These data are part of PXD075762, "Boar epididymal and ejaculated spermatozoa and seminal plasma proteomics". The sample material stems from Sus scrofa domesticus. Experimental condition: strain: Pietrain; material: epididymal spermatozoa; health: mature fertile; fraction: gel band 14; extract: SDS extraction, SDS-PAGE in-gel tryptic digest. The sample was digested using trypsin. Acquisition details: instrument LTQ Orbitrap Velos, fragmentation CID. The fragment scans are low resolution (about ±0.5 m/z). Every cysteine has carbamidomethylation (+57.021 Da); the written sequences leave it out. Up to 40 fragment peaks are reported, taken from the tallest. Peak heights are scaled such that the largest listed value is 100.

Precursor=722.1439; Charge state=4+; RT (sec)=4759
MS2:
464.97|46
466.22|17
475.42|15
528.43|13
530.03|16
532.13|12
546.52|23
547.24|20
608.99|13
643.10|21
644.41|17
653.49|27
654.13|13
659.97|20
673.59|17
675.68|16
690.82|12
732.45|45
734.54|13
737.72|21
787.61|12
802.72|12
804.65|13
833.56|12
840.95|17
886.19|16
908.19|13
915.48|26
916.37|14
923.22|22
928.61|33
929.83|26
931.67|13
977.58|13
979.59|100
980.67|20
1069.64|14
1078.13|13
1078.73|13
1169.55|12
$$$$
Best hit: VIADNVKDWNKVVLAYEPVWAIGTGK (prob. 0.90)
Formula: C135H209N33O37
Calculated mass: 2884.5487 Da
Precursor neutral mass: 2884.546 Da
Peak identities: [(979.59, "b17++"), (464.97, "y9++"), (732.45, "y7"), (928.61, "y9"), (915.48, "b16++"), (546.52, "y6"), (923.22, "y17++"), (475.42, "y5"), (528.43, "y6-H2O"), (833.56, "b15++")]